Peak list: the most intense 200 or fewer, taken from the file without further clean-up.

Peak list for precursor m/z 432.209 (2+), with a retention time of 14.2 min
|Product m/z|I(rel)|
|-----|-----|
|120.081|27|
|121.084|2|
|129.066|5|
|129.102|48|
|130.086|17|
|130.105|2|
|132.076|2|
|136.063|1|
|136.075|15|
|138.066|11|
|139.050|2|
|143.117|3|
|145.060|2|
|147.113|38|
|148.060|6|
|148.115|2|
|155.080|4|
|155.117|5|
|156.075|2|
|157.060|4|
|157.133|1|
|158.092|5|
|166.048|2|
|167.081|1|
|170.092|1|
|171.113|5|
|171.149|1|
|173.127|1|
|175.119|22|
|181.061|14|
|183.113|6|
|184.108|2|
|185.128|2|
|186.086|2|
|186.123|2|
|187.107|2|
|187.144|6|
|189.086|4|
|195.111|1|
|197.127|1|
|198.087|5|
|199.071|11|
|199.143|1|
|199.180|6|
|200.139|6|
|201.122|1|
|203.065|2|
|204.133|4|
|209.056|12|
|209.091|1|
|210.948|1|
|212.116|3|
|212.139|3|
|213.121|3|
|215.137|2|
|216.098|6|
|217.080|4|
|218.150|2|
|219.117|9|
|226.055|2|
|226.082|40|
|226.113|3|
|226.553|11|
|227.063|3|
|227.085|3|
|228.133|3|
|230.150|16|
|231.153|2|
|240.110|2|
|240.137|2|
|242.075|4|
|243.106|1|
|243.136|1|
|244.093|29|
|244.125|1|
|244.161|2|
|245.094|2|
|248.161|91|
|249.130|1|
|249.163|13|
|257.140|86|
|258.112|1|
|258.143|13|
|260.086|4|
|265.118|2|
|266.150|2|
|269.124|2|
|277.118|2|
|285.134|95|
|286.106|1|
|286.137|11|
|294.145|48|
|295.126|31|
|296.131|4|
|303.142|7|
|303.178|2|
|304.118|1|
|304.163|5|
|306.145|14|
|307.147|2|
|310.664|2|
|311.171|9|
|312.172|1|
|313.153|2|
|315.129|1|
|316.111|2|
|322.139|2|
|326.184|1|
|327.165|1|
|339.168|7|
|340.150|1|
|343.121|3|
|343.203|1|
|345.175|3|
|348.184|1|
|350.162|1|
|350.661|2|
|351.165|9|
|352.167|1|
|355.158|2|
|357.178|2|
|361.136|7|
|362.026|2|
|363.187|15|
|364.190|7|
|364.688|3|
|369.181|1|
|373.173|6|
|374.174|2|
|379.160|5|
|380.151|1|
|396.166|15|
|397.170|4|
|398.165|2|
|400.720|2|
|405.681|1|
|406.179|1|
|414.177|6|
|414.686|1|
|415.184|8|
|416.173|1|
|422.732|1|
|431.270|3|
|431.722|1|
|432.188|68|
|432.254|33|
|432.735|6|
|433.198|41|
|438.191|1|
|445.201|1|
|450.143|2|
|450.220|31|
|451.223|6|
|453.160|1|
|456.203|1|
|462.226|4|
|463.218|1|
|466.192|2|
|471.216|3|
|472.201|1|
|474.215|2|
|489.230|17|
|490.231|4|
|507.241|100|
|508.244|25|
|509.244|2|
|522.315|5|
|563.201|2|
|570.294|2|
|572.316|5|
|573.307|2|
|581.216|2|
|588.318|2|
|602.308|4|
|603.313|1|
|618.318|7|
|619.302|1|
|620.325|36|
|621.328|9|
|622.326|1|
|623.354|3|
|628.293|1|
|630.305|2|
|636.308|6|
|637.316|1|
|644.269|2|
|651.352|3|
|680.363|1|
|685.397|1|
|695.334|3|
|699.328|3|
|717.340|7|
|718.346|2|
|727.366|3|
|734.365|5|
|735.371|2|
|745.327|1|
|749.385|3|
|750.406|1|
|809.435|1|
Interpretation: ENLGSDTK
Probability: 99%
Alternatives: -
Mods: none; Elemental formula: C34H58N10O16; Bond coverage: 7 of 7
Peak labels:
147.113 → y1+
248.161 → y2+
363.187 → y3+
450.220 → y4+
507.241 → y5+
620.325 → y6+
310.664 → y6++
734.365 → y7+
244.093 → b2+
357.178 → b3+
129.102 → y1-H2O+
130.086 → y1-NH3+
230.150 → y2-H2O+
345.175 → y3-H2O+
489.230 → y5-H2O+
602.308 → y6-H2O+
717.340 → y7-NH3+
226.082 → b2-H2O+
227.063 → b2-NH3+
339.168 → b3-H2O+
340.150 → b3-NH3+
216.098 → a2+
240.137 → internal LGS-H2O
242.075 → internal GSD-H2O
258.143 → internal LGS
260.086 → internal GSD
361.136 → internal GSDT
373.173 → internal LGSD
130.105 → y1-H2O+ M+1
148.115 → y1+ M+1
231.153 → y2-H2O+ M+1
245.094 → b2+ M+1
249.163 → y2+ M+1
364.190 → y3+ M+1
374.174 → internal LGSD M+1
451.223 → y4+ M+1
490.231 → y5-H2O+ M+1
508.244 → y5+ M+1
509.244 → y5+ M+2
603.313 → y6-H2O+ M+1
621.328 → y6+ M+1
622.326 → y6+ M+2
718.346 → y7-NH3+ M+1
735.371 → y7+ M+1

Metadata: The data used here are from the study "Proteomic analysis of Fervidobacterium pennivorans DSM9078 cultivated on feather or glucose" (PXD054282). Material from Fervidobacterium pennivorans DSM 9078 was analysed. Recorded for this sample: strain: DSM 9078; genome: CP003260. Enzyme used for proteolysis: trypsin. Measured on Orbitrap Exploris 480.